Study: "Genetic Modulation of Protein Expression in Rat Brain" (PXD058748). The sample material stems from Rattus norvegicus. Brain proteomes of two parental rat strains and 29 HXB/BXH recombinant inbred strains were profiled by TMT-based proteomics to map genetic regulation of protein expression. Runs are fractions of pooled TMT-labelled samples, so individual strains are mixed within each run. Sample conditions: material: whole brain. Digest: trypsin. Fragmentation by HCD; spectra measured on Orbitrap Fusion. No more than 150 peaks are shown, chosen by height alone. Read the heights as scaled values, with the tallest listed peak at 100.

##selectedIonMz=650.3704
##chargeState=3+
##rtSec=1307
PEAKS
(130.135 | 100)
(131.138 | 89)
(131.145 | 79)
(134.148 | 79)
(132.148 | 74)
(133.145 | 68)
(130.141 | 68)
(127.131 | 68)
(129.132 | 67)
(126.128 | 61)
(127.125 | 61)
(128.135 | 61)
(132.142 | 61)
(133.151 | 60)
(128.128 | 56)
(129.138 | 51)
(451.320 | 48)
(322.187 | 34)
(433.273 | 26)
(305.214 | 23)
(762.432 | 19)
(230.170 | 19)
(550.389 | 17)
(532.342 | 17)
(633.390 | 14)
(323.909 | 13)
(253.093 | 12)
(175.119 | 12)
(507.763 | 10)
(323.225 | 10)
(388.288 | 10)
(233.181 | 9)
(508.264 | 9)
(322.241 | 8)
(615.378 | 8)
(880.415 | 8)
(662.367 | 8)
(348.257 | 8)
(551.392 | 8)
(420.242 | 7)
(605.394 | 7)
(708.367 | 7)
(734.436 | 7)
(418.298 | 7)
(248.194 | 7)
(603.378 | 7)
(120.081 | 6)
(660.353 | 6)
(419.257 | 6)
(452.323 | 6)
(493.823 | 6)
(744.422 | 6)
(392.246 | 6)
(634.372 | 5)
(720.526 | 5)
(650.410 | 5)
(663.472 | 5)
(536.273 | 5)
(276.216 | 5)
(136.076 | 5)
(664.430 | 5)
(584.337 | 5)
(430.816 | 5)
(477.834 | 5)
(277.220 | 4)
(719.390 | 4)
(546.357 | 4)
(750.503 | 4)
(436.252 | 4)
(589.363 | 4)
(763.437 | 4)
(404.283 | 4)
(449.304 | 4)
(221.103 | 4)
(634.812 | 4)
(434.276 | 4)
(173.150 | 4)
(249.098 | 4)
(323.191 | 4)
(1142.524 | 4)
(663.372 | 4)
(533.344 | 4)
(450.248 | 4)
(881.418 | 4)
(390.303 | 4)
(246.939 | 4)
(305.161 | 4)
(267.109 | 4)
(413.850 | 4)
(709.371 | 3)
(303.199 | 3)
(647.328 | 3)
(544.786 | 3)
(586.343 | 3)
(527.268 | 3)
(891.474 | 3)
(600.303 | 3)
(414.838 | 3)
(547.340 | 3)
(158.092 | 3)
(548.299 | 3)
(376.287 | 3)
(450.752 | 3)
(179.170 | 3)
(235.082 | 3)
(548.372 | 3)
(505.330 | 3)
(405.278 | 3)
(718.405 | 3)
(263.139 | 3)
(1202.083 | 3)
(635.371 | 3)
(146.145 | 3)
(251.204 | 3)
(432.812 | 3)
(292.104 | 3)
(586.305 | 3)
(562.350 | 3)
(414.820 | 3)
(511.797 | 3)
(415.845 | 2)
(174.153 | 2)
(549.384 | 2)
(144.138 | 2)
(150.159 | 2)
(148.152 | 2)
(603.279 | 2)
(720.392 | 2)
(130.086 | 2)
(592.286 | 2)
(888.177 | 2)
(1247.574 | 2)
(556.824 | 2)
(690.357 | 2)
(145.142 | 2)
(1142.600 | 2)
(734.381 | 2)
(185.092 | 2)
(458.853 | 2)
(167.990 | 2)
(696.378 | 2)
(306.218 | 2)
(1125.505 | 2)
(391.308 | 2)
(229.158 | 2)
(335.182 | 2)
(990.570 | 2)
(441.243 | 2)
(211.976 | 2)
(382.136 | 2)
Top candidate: [TMTpro]-QVTEHDGQSLVK[TMTpro] (confidence 0.99)
Precursor error: +1.0 ppm; Matched intensity: 74%; Bonds covered: 11 of 11; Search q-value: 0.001; Protein match: Sperm specific antigen 2 (Predicted) (Itprid2, A6HML6); Protein positions: 787-798; Measured neutral mass: 1948.089 Da
Peak identities: {"126.128": "reporter ion", "127.125": "reporter ion", "127.131": "reporter ion", "128.128": "reporter ion", "128.135": "reporter ion", "129.132": "reporter ion", "129.138": "reporter ion", "130.135": "reporter ion", "130.141": "reporter ion", "131.138": "reporter ion", "131.145": "reporter ion", "132.142": "reporter ion", "132.148": "reporter ion", "133.145": "reporter ion", "133.151": "reporter ion", "134.148": "reporter ion", "305.214": "tag ion", "306.218": "tag ion iso1", "382.136": "internal-EHD", "405.278": "a1", "433.273": "b1", "434.276": "b1 iso1", "441.243": "b5-18^2+", "450.248": "b5^2+", "450.752": "b5^2+ iso1", "451.320": "y1", "452.323": "y1 iso1", "507.763": "b6^2+", "508.264": "b6^2+ iso1", "527.268": "b7-18^2+", "532.342": "b2", "533.344": "b2 iso1", "536.273": "b7^2+", "550.389": "y2", "551.392": "y2 iso1", "600.303": "b8^2+", "605.394": "a3", "615.378": "b3-18", "633.390": "b3", "634.812": "b9-18^2+", "663.472": "y3", "734.436": "a4", "744.422": "b4-18", "750.503": "y4", "762.432": "b4", "763.437": "b4 iso1"}